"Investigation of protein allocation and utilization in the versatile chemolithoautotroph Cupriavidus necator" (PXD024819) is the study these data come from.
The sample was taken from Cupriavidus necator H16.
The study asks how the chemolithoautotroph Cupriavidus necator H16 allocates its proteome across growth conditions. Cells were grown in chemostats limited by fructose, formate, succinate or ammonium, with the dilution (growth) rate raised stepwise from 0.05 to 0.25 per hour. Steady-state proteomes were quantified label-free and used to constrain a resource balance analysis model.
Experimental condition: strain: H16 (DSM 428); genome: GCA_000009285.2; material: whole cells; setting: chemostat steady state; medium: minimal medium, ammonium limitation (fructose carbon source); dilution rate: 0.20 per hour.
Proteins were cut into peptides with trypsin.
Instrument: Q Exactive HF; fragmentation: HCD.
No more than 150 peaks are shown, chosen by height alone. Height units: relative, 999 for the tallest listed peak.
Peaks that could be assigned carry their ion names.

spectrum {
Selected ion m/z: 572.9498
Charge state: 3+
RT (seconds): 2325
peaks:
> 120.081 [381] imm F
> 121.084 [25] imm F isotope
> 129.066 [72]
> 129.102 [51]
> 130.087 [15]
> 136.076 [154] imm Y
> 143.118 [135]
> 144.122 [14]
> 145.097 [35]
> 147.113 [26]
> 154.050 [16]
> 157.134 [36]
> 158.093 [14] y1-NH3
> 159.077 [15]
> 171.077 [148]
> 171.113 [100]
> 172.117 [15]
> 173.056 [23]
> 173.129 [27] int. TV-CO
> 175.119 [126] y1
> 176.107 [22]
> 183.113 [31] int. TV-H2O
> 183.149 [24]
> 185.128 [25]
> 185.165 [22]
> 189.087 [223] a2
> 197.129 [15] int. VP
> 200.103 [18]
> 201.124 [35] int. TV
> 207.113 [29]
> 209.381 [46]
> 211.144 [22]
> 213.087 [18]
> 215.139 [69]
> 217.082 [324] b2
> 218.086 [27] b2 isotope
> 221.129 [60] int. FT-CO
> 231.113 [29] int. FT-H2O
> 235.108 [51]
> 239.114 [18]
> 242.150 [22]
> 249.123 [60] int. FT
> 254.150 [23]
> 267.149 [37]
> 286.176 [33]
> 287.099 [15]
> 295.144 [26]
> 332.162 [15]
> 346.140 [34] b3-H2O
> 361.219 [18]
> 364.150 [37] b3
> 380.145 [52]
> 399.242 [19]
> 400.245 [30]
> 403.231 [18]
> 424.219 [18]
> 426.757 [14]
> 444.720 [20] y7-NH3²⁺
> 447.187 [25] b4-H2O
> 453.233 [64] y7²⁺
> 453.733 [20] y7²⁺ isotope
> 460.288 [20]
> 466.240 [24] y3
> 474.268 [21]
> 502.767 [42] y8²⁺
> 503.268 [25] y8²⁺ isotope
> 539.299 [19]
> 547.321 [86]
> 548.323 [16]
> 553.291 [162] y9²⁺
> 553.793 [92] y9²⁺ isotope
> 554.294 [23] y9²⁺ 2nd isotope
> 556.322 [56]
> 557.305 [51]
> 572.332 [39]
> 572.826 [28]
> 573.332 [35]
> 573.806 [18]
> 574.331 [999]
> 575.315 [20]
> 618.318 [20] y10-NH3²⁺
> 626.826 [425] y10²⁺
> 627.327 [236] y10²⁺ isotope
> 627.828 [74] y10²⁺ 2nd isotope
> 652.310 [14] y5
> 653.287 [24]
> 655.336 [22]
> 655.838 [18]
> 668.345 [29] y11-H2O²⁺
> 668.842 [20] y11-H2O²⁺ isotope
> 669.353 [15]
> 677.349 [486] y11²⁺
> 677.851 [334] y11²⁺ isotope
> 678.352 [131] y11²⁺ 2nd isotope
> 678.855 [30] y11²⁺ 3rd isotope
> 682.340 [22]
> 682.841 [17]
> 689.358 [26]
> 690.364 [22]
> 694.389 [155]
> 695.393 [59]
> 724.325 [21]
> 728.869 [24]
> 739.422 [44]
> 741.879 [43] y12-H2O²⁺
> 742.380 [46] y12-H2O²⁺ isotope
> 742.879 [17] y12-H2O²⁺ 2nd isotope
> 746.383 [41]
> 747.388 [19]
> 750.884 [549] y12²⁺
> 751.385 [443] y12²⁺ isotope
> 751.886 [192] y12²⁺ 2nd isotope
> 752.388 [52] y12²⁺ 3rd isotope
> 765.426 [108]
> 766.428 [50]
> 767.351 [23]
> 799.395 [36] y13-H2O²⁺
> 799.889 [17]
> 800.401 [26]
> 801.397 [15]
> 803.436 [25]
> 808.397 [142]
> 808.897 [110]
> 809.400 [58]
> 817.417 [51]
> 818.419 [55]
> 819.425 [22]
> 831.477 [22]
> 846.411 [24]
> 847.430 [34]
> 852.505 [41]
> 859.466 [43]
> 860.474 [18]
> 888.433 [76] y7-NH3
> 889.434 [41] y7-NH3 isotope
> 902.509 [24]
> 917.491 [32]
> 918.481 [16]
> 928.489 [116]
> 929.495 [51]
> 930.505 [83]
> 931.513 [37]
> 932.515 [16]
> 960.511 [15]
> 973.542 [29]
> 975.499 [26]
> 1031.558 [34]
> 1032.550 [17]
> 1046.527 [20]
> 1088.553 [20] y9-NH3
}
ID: TDFTFTVPRGEYQR (firm)
Elemental formula: C77H113N21O24 | Precursor error: +0.5 ppm | Taxon: Cupriavidus necator
Looks chimeric with: SEYAFSVSVR (2+), giving 361.22 y3, 380.15 b3, 460.29 y4, 547.32 y5, 694.39 y6, 765.43 y7, 928.49 y8